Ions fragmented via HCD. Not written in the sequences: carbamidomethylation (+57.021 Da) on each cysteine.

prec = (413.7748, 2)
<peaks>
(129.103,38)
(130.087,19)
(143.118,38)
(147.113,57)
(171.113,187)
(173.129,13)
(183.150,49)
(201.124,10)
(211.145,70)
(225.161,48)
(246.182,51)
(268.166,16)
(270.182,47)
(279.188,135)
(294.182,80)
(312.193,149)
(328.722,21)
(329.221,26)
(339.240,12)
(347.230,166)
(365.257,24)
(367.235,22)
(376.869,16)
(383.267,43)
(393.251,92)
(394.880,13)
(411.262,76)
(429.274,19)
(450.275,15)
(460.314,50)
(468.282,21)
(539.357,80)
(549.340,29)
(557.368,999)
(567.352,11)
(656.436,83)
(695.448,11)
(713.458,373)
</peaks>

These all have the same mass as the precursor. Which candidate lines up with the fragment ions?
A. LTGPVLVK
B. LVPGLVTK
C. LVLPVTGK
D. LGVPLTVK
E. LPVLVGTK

Option D, LGVPLTVK. b and y ions matched to peaks: 4 for A, 5 for B, 2 for C, 12 for D and 3 for E.

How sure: firm, 99%
Interpreted peaks: y1-H2O (129.103), y1-NH3 (130.087), a2 (143.118), y1 (147.113), b2 (171.113), internal TV-CO (173.129), internal PL-CO (183.150), internal TV (201.124), internal PL (211.145), y2 (246.182), b3 (270.182), y5²⁺ (279.188), internal PLT-H2O (294.182), internal PLT (312.193), y6²⁺ (328.722), y3-H2O (329.221), a4 (339.240), y3 (347.230), b4 (367.235), internal VPLT (411.262), y4 (460.314), y5-H2O (539.357), y5 (557.368), y6 (656.436), y7-H2O (695.448), y7 (713.458)